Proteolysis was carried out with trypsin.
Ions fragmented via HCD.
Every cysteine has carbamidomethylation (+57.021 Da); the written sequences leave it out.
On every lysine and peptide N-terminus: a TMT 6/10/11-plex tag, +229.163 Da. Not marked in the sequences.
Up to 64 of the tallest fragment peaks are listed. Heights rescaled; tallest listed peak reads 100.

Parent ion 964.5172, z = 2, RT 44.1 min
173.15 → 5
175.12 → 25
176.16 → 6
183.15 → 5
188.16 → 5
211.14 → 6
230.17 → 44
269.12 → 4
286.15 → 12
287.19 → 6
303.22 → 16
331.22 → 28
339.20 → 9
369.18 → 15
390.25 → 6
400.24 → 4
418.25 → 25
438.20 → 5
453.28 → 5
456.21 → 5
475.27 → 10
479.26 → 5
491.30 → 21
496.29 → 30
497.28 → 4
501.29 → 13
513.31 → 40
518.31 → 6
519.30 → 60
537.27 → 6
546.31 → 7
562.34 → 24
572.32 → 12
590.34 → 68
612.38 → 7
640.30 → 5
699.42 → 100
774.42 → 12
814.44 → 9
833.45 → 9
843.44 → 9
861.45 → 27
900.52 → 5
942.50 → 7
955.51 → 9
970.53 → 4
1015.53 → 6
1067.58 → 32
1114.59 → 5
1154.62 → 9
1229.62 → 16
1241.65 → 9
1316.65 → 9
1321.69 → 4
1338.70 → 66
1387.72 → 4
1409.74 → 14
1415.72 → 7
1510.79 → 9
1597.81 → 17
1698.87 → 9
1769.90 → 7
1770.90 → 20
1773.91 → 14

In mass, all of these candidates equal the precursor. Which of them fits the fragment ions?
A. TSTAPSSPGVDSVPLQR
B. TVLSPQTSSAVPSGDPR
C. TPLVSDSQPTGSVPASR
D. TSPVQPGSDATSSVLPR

Candidate A, TSTAPSSPGVDSVPLQR. Totals of matched b and y ions: 24 for A, 4 for B, 5 for C and 5 for D.

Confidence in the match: 0.99
Peak labels: y1 = 175.12 | int. PL-CO = 183.15 | int. PL = 211.14 | whole tag = 230.17 | y2-NH3 = 286.15 | a1 = 303.22 | b1 = 331.22 | int. PLQ = 339.20 | int. PSSP = 369.18 | a2 = 390.25 | b2-H2O = 400.24 | b2 = 418.25 | int. PGVDS = 456.21 | a3 = 491.30 | y4-NH3 = 496.29 | b3-H2O = 501.29 | y4 = 513.31 | b3 = 519.30 | a4 = 562.34 | b4-H2O = 572.32 | b4 = 590.34 | y5 = 612.38 | y6 = 699.42 | b6 = 774.42 | y7 = 814.44 | a7 = 833.45 | b7-H2O = 843.44 | b7 = 861.45 | p-H2O(2+) = 955.51 | y9 = 970.53 | b9 = 1015.53 | y10 = 1067.58 | b10 = 1114.59 | y11 = 1154.62 | b11 = 1229.62 | y12 = 1241.65 | b12 = 1316.65 | y13 = 1338.70 | y14 = 1409.74 | b13 = 1415.72 | y15 = 1510.79 | y16 = 1597.81